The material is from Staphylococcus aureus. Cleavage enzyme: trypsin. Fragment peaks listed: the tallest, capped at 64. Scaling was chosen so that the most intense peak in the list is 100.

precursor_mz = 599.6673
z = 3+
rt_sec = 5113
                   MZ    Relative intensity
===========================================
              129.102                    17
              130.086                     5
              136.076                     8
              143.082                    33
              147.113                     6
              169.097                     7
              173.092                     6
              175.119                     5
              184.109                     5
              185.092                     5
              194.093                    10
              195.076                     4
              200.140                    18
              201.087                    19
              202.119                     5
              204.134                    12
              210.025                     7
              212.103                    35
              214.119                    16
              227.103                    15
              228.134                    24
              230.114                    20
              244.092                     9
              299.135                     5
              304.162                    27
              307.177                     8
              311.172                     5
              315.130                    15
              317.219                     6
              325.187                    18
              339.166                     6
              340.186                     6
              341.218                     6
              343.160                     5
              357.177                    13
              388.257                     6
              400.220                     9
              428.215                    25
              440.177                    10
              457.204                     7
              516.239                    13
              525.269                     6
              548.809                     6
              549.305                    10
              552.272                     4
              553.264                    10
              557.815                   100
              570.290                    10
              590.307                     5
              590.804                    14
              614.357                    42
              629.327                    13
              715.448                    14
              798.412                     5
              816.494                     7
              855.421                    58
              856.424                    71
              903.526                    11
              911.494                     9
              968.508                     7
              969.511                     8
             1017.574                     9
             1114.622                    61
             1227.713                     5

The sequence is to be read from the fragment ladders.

In neutral form, the 3+ precursor at m/z 599.6673 has a mass of 1795.980 Da.

For the y series, read from the C-terminus and start from water plus a proton (19.018):
y1 147.113: +128.095 = K
y2 204.134: +57.021 = G
y3 317.219: +113.085 = L/I
y4 388.257: +71.038 = A
y(n) 715.448: +327.191 = an unassigned stretch
y(n) 816.494: +101.046 = T
y(n) 903.526: +87.032 = S
y(n) 1017.574: +114.048 = N
y(n) 1114.622: +97.048 = P
y(n) 1227.713: +113.091 = L/I
Intact peptide (MH+) less the final y ion: 569.27 = an unassigned stretch

b series, read from the N-terminus, starting from a proton (1.007):
b2 143.082: +142.075 = a gap consistent with A + A
b3 214.119: +71.037 = A
b4 343.160: +129.041 = E
b5 457.204: +114.044 = N
b6 570.290: +113.086 = L/I

What the steps support is [142.075 Da]AENLLPNST[327.191 Da]ALGK; they leave the rest open. Read L as L or I.

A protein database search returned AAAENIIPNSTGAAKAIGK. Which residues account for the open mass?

AA accounts for the 142.075 gap (calc. 142.074).
GAAK accounts for the 327.191 gap (calc. 327.191).
Whole peptide: calculated 1795.979 Da, measured 1795.980.

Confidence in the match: 99%
Peak assignments:
| m/z | ion |
|---|---|
| 147.113 | y1 |
| 204.134 | y2 |
| 317.219 | y3 |
| 388.257 | y4 |
| 715.448 | y8 |
| 816.494 | y9 |
| 903.526 | y10 |
| 1017.574 | y11 |
| 1114.622 | y12 |
| 557.815 | y12^2+ |
| 1227.713 | y13 |
| 614.357 | y13^2+ |
| 143.082 | b2 |
| 214.119 | b3 |
| 343.160 | b4 |
| 457.204 | b5 |
| 570.290 | b6 |
| 129.102 | y1-H2O |
| 130.086 | y1-NH3 |
| 548.809 | y12-H2O^2+ |
| 549.305 | y12-NH3^2+ |
| 440.177 | b5-NH3 |
| 552.272 | b6-H2O |
| 553.264 | b6-NH3 |
| 173.092 | AE-CO internal |
| 184.109 | PN-CO internal |
| 200.140 | AK internal |
| 201.087 | AE internal |
| 212.103 | PN internal |
| 228.134 | NI internal |
| 244.092 | EN internal |
| 299.135 | PNS internal |
| 315.130 | AEN internal |
| 325.187 | IPN internal |
| 339.166 | ENI-H2O internal |
| 341.218 | NII internal |
| 357.177 | ENI internal |
| 428.215 | AENI internal |
Likely interfering peptide: QTIPELPDER, 2+, precursor 599.31. Ions: y1 175.119, b2 230.114, y2 304.162, y4 516.239, y5 629.327, y7 855.421, y8 968.508